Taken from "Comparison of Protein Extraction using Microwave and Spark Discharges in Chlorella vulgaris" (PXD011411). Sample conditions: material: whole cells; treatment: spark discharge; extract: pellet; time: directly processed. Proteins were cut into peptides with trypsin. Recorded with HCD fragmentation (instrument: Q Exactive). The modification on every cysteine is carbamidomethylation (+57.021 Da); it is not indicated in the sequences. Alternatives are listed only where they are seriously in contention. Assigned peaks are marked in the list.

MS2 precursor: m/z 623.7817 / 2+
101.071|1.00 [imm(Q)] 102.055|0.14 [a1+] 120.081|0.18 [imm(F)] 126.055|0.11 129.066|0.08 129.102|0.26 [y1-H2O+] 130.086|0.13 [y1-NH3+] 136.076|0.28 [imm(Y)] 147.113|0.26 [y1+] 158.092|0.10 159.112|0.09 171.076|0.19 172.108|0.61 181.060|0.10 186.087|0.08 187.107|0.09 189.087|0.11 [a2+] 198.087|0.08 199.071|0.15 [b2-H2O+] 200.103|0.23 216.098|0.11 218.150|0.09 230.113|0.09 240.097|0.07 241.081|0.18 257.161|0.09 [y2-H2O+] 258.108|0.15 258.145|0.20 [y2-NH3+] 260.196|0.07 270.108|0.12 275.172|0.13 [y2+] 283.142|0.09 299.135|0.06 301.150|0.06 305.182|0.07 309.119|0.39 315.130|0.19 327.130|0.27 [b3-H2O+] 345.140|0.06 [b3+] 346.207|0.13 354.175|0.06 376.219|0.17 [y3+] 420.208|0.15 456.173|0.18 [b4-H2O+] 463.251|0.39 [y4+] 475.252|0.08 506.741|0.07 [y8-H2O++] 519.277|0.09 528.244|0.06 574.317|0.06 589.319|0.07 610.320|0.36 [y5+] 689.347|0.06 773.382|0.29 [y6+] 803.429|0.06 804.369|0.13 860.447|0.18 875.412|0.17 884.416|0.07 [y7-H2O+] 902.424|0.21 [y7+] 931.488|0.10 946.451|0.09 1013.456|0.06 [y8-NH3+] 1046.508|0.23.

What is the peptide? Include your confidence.
1) ESQEYFSTQK, 99%

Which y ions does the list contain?
y1, y2, y3, y4, y5, y6 and y7.